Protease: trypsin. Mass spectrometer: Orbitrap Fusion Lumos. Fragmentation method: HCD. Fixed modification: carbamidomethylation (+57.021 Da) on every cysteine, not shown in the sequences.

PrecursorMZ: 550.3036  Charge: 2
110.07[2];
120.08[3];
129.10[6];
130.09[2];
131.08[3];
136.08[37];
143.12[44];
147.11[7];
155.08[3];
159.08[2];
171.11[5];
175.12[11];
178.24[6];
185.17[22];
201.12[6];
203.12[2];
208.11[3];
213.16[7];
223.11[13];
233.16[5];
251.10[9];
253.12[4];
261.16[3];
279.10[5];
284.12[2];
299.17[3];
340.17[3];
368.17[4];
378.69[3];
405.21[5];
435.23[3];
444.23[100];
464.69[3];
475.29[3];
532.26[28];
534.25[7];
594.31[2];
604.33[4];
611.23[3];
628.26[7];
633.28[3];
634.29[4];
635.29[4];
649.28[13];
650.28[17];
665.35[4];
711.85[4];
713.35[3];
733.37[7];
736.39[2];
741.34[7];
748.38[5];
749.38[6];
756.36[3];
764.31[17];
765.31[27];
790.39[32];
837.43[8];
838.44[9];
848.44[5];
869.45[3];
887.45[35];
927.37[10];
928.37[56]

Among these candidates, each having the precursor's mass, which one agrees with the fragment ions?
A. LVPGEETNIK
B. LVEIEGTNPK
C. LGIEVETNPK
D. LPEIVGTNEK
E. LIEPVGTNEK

Answer: A (LVPGEETNIK). Matched b and y ions stand at 8 for A, 4 for B, 2 for C, 1 for D and 1 for E.

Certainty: secure
Peak annotations: y1 147.11; y4 475.29; y5 604.33; y6 733.37; y7 790.39; y8 887.45; y8^2 444.23; b2 213.16; y1-H2O 129.10; y1-NH3 130.09; y8-H2O^2 435.23; a2 185.17; internal PGE 284.12; internal PGEETN 628.26
Apparently also in the isolation window: GIYDDETER, 2+, precursor 549.24. Ions: b2 171.11; y1 175.12; y3 405.21; y4 534.25; y5 649.28; y6 764.31; y7 927.37